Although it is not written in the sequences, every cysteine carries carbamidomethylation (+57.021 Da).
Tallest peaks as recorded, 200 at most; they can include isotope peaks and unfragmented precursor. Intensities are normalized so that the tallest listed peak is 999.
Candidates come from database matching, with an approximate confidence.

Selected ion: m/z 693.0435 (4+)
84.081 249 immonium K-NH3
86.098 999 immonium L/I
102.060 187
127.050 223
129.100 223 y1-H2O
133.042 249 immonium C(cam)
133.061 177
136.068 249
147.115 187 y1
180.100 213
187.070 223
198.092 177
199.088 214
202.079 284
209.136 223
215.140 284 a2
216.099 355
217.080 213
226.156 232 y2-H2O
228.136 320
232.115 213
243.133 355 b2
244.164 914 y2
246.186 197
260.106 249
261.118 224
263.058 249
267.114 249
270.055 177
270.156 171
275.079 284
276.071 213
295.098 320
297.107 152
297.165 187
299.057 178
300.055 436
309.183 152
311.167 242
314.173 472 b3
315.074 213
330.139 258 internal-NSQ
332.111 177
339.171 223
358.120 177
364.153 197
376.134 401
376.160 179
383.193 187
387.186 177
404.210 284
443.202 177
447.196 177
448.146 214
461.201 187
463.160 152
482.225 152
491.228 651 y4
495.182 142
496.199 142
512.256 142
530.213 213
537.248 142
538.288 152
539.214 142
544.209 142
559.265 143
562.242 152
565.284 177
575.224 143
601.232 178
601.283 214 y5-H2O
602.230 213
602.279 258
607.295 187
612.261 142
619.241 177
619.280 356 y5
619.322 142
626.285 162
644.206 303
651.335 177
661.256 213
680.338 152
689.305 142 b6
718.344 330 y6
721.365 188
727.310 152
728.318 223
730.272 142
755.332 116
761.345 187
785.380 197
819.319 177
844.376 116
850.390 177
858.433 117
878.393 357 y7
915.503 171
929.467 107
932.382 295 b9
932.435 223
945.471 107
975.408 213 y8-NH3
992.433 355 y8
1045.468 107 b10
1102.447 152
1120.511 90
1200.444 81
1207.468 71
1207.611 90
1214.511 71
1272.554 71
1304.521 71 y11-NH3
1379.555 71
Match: LEALM[+15.9949]DEGGLADCGNSQNCVQSCPK (0.90)
Modifications: oxidation on M5; Formula: C108H177N33O44S4; Intensity explained: 30%; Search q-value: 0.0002; Species: Bacillus subtilis; Order not shown by the fragments: L1-E2, L4-D6, E7-G9, A11-Q17, S22-C23

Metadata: Material from Bacillus subtilis was analysed. Recorded for this sample: extract: phosphopeptide enrichment. Proteins were proteolysed with trypsin. Instrument of acquisition: TripleTOF 5600.